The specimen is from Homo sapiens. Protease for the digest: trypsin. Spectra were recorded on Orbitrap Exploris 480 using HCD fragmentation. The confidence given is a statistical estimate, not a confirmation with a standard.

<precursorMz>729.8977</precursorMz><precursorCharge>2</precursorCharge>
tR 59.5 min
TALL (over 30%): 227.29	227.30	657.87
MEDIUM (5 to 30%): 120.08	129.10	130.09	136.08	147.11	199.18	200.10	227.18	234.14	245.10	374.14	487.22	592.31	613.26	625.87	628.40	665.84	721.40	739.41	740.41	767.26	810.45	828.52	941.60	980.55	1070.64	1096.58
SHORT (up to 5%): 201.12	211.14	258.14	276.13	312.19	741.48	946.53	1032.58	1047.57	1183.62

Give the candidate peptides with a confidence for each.
GSPM[Oxidation]EISLPIALSK 99%

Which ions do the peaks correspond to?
[(129.10, "y1-H2O"), (130.09, "y1-NH3"), (147.11, "y1"), (234.14, "y2"), (374.14, "internal-PM[Oxidation]E"), (487.22, "internal-PM[Oxidation]EI"), (613.26, "b6-H2O"), (625.87, "y12-CH4SO++"), (628.40, "y6"), (657.87, "y12++"), (741.48, "y7"), (828.52, "y8"), (941.60, "y9"), (1070.64, "y10")]